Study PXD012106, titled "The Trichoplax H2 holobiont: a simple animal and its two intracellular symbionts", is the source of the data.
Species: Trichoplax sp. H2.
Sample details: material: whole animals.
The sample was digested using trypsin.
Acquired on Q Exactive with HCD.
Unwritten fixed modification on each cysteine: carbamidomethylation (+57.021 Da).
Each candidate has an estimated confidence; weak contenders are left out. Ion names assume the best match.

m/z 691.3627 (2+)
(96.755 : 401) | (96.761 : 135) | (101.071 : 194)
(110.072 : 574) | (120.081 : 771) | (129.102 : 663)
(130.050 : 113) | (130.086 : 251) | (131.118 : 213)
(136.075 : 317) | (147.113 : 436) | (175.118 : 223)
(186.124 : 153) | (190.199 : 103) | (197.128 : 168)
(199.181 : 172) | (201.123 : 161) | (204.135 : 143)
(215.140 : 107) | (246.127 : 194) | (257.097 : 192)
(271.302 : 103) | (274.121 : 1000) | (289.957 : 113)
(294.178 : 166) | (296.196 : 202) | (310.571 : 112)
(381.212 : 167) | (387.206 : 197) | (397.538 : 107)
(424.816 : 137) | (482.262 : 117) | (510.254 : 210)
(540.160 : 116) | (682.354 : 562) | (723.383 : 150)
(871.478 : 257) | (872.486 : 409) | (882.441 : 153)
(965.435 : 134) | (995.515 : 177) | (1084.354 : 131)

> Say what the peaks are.
m/z 147.113: y1
m/z 381.212: y3
m/z 682.354: y6
m/z 882.441: y8
m/z 995.515: y9
m/z 274.121: b2
m/z 387.206: b3
m/z 129.102: y1-H2O
m/z 130.086: y1-NH3
m/z 246.127: a2
m/z 120.081: immonium F

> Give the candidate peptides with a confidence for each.
#1 LCILAEPGFFSK	very high

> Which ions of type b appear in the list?
b2 and b3.